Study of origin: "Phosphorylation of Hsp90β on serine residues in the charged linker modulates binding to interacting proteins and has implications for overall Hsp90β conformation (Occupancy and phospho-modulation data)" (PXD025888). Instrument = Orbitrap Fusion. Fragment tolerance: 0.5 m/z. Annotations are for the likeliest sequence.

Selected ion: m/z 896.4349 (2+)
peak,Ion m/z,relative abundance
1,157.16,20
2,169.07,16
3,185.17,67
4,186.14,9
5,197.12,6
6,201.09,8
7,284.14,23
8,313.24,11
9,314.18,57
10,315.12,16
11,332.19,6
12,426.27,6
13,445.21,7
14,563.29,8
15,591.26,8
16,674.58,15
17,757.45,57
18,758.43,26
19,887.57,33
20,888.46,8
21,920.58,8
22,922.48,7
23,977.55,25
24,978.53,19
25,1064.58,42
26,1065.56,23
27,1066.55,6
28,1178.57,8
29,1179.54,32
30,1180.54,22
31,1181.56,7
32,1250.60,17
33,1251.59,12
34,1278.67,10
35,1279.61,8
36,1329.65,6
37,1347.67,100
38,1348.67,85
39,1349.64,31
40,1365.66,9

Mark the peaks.
313.24: y3 | 426.27: y4 | 757.45: y7 | 920.58: y8 | 977.55: y9 | 1064.58: y10 | 1179.54: y11 | 1250.60: y12 | 1347.67: y13 | 674.58: y13^2 | 314.18: b3 | 445.21: b4 | 1329.65: y13-H2O | 157.16: a2 | 185.17: y1 or b2 | 887.57: precursor-H2O^2 | 758.43: y7 iso1 | 978.53: y9 iso1 | 1065.56: y10 iso1 | 1180.54: y11 iso1 | 1251.59: y12 iso1 | 1348.67: y13 iso1

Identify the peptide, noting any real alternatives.
1. LAEMPADSGYPAYLGAR[Label:13C(6)15N(4)] 99%

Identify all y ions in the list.
y3, y4, y7, y8, y9, y10, y11, y12 and y13.